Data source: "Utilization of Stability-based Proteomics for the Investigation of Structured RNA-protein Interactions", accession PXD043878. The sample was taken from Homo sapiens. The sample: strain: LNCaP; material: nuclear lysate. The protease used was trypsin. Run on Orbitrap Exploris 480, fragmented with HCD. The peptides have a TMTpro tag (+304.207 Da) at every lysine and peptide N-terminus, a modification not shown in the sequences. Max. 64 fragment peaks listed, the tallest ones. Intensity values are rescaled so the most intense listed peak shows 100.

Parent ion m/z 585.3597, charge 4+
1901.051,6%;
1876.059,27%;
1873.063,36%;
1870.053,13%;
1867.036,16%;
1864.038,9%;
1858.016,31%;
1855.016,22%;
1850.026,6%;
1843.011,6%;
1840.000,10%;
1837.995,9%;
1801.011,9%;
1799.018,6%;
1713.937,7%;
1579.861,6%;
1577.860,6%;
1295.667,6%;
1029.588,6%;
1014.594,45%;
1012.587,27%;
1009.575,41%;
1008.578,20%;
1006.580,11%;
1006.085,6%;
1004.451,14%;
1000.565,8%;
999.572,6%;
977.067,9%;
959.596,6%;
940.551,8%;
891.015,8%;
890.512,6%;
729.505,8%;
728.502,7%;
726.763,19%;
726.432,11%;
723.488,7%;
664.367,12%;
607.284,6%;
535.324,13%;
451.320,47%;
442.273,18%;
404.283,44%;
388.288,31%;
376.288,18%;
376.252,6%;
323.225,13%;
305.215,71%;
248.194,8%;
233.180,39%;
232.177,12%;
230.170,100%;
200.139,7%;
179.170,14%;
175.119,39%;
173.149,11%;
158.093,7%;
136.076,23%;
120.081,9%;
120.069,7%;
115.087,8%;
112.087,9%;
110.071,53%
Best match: VMEKETEKK
Estimated probability: 90%
Modified residues: only the fixed ones
Elemental formula: C79[13C]28H184N16[15N]8O29S
Precursor error: +0.6 ppm
Matched intensity: 18%
Backbone bonds with an ion: 4 of 8
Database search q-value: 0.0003
Protein: Erlin-2 (ERLIN2, O94905)
Position in protein: 233-241
Species: Homo sapiens
Measured neutral mass: 2337.410 Da
Residues the ladder does not order: K4-K8
Labelled peaks: 451.320 (y1 +K), 404.283 (b1 +V), 535.324 (b2 +M), 664.367 (b3 +E), 376.288 (a1), 305.215 (cleaved tag)